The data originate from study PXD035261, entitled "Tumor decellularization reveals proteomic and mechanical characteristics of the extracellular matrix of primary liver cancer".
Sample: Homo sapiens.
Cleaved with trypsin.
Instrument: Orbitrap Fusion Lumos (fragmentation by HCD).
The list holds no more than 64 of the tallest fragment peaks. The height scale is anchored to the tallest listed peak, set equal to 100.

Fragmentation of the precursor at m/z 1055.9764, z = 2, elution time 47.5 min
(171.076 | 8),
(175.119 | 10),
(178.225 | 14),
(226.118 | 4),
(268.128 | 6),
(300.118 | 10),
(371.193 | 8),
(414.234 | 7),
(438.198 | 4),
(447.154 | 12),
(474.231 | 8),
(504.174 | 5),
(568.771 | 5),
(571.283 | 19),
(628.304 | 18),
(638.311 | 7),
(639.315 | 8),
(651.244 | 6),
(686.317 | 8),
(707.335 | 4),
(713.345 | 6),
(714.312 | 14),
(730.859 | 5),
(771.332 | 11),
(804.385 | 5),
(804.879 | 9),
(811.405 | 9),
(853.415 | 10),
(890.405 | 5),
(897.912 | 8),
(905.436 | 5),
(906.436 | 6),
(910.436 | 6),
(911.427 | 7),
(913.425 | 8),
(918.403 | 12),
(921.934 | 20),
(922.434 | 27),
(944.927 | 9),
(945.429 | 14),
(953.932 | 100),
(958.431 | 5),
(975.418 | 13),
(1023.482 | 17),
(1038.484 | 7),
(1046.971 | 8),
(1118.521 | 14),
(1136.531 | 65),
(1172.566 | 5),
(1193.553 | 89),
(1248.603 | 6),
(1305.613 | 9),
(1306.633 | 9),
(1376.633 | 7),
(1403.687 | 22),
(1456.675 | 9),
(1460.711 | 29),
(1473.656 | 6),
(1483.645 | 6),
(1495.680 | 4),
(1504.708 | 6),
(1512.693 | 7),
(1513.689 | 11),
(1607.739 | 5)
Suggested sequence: GFP(ox)GEM(ox)GPIGP(ox)P(ox)GPQGPP(ox)GER [0.70] / another sequence or form [0.30]
Annotated peaks:
953.932,y(19)^2
1193.553,y(12)
1136.531,y(11)
1460.711,y(15)
922.434,y(19)-64^2+i
1403.687,y(14)
921.934,y(19)-64^2
571.283,y(5)
628.304,y(6)
1023.482,y(10)
945.429,y(19)-18^2+i
1118.521,y(11)-18
975.418,b(10)
918.403,b(9)
447.154,P(ox)GEM(ox) internal
175.119,y(1)
853.415,y(8)
300.118,P(ox)GE internal
1306.633,y(13)
944.927,y(19)-18^2
1046.971,prec-18^2
474.231,y(4)
171.076,P(ox)G internal
911.427,b(10)-64
910.436,y(9)
268.128,P(ox)GP internal
651.244,b(6)
1483.645,b(15)
890.405,a(9)
1607.739,y(16)
568.771,y(11)^2
504.174,P(ox)GEM(ox)G internal
730.859,y(15)^2
226.118,PQ internal